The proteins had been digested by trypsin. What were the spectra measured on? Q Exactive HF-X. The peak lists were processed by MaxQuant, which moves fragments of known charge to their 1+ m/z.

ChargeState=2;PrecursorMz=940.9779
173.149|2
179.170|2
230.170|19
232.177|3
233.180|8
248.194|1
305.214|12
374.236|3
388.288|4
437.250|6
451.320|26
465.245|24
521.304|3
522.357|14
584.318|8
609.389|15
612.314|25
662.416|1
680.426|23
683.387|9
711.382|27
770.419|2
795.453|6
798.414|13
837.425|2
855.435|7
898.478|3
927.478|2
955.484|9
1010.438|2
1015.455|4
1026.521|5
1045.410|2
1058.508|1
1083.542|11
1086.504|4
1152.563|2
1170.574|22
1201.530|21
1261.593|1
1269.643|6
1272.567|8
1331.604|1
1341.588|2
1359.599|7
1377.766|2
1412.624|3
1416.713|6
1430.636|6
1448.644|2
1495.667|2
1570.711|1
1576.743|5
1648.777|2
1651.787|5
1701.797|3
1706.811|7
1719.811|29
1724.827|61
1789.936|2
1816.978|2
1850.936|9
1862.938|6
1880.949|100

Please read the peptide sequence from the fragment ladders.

The precursor m/z of 940.9779 at charge 2+ translates to a neutral mass of 1879.941 Da.

We read the y series from the C-terminus, starting from water plus a proton (19.018):
y1 451.320: +432.302 = K(+304.21)
y2 522.357: +71.037 = A
y3 609.389: +87.032 = S
y4 680.426: +71.037 = A
y5 795.453: +115.027 = D
y6 955.484: +160.031 = C(+57.02)
y7 1026.521: +71.037 = A
y8 1083.542: +57.021 = G
y9 1170.574: +87.032 = S
y10 1269.643: +99.069 = V
y11 1416.713: +147.070 = F
From the last y ion up to MH+: 464.24 = C(+57.02) with the terminal +304.21

b series | from N-terminus | start H+ (1.007):
b1 465.245: +464.238 = C(+57.02) with the terminal +304.21
b2 612.314: +147.069 = F
b3 711.382: +99.068 = V
b4 798.414: +87.032 = S
b5 855.435: +57.021 = G
b7 1086.504: +231.069 = a gap that may be A + C(+57.02) (this step gives no order)
b8 1201.530: +115.026 = D
b9 1272.567: +71.037 = A
b10 1359.599: +87.032 = S
b11 1430.636: +71.037 = A
MH+ less water exceeds the last b ion by 432.30, corresponding to K(+304.21)

Matched to [TMTpro]-C[Carbamidomethyl]FVSGAC[Carbamidomethyl]DASAK[TMTpro], 1879.942 Da calc.

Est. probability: 99%
Peaks accounted for:
y1 451.320
y2 522.357
y3 609.389
y4 680.426
y5 795.453
y6 955.484
y7 1026.521
y8 1083.542
y9 1170.574
y10 1269.643
y11 1416.713
b1 465.245
b2 612.314
b3 711.382
b4 798.414
b5 855.435
b7 1086.504
b8 1201.530
b9 1272.567
b10 1359.599
b11 1430.636
y4-H2O 662.416
y9-H2O 1152.563
b5-H2O 837.425
b10-H2O 1341.588
b11-H2O 1412.624
a1 437.250
a2 584.318
a3 683.387
a4 770.419
a7 1058.508
a10 1331.604
prec 1880.949
cleaved tag 305.214